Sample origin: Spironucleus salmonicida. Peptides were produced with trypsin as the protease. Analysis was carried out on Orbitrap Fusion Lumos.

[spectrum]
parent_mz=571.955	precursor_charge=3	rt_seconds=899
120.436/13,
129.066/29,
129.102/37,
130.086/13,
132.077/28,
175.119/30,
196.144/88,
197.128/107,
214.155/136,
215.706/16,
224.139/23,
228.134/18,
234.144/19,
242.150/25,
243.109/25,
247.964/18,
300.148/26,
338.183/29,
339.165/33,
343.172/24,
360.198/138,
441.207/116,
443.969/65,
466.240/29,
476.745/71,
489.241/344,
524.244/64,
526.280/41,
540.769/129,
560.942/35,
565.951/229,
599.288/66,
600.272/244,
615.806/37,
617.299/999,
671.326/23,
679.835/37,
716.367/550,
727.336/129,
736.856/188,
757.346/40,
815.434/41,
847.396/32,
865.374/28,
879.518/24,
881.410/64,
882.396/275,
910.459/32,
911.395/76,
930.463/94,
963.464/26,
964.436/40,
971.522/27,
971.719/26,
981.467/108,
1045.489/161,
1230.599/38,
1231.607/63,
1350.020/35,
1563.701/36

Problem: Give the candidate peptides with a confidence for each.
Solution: QINQGKDDVVQENAR, 99%

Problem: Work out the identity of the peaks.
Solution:
175.119,y1
214.155,a2
224.139,b2-H2O
228.134,internal-IN
242.150,b2
243.109,internal-NQ
300.148,y5-H2O++
338.183,b3-H2O
339.165,b3-NH3
343.172,y3-NH3
360.198,y3
441.207,b8-H2O++
466.240,b4-H2O
489.241,y4
524.244,b5-NH3
540.769,b10-NH3++
565.951,parent-H2O+++
599.288,y5-H2O
600.272,y5-NH3
615.806,y11++
617.299,y5
671.326,y12-NH3++
679.835,y12++
716.367,y6
736.856,y13++
815.434,y7
881.410,b8-H2O
882.396,b8-NH3
930.463,y8
981.467,b9-NH3
1045.489,y9
1230.599,y11

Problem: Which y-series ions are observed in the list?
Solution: y1, y3, y4, y5, y6, y7, y8, y9, y11, y12 and y13.

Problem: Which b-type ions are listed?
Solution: b2.

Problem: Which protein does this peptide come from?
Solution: Uncharacterized protein (SS50377_14753, V6LN97), residues 1314 to 1328.

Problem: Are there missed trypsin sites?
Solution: 1 missed, following K6.